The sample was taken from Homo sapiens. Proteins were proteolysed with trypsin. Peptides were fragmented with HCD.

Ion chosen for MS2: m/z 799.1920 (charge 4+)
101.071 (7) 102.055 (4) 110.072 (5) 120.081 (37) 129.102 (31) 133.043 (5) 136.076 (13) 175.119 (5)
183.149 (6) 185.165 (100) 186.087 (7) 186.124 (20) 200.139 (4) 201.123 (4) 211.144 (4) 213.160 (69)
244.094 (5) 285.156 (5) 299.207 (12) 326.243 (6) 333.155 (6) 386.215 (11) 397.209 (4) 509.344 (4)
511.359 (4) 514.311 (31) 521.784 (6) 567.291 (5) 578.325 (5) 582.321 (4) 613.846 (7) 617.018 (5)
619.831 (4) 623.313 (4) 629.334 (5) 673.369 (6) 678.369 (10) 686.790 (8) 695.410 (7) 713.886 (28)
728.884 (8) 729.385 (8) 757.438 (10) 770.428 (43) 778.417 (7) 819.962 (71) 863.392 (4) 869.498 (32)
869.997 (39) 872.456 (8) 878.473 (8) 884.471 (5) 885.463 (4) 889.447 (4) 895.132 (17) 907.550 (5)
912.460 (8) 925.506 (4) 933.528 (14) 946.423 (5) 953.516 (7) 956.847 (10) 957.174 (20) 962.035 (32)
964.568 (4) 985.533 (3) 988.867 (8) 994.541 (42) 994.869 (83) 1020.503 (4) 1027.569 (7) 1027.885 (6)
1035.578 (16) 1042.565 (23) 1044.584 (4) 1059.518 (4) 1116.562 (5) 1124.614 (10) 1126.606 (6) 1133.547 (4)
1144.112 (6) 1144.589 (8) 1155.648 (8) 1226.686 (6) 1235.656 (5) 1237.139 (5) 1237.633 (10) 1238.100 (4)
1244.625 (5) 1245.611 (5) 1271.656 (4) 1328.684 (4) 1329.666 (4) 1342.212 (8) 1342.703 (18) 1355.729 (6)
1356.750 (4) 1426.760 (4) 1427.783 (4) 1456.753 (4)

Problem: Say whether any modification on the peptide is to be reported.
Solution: Yes, report carbamidomethylation on C11.

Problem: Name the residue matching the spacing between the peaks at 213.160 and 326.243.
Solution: Delta = 113.083; match: leucine or isoleucine (L/I) (residue mass 113.084).

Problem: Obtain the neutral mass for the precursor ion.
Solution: M = (m/z − 1.00728) × 4 = 3192.739 Da.

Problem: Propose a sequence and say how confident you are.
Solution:
1. LVLGKPLGEGC(cam)FGQVVLAEAIGLDKDKPNR - secure, 99%

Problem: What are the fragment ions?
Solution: 185.17 (a2) | 994.87 (y28(3+) isotope) | 819.96 (y15(2+)) | 213.16 (b2) | 770.43 (y14(2+)) | 994.54 (y28(3+)) | 870.00 (y16(2+) isotope) | 120.08 (F immonium) | 869.50 (y16(2+)) | 962.04 (y18(2+)) | 514.31 (y4) | 713.89 (y13(2+)) | 1042.57 (y9) | 957.17 (y27(3+) isotope) | 186.12 (internal-GK) | 1342.70 (y25(2+) isotope) | 895.13 (y25(3+)) | 1035.58 (y19(2+)) | 933.53 (y17(2+)) | 299.21 (internal-LGK) | 386.22 (y3) | 1124.61 (b11) | 1237.63 (y23(2+) isotope) | 956.85 (y27(3+)) | 678.37 (y12(2+)) | 757.44 (y6) | 1342.21 (y25(2+)) | 1155.65 (y10) | 872.46 (y7) | 729.39 (b14(2+) isotope) | 728.88 (b14(2+)) | 613.85 (y11(2+)) | 101.07 (Q immonium) | 953.52 (y18-17(2+)) | 778.42 (b15(2+)) | 1027.57 (y29(3+)) | 186.09 (internal-GQ) | 521.78 (y9(2+)) | 1144.11 (y21(2+)) | 183.15 (internal-PL-28) | 1355.73 (y12) | 326.24 (b3) | 1226.69 (y11) | 333.16 (internal-FGQ) | 907.55 (b9) | 629.33 (y5) | 285.16 (internal-GQV) | 133.04 (C(cam) immonium) | 175.12 (y1) | 1237.14 (y23(2+)) | 578.33 (y10(2+)) | 244.09 (internal-GEG) | 1426.76 (y13) | 1328.68 (b13) | 102.06 (E immonium) | 1456.75 (b14) | 397.21 (internal-PLGE) | 511.36 (b5) | 964.57 (b10) | 211.14 (internal-PL) | 985.53 (y8)

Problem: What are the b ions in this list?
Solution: b2, b3, b5, b9, b10, b11, b13, b14 and b15.

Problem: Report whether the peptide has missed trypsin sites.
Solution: 1 (after K25).

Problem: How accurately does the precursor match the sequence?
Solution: The m/z should be 799.1905 in theory, so the error is +1.9 ppm.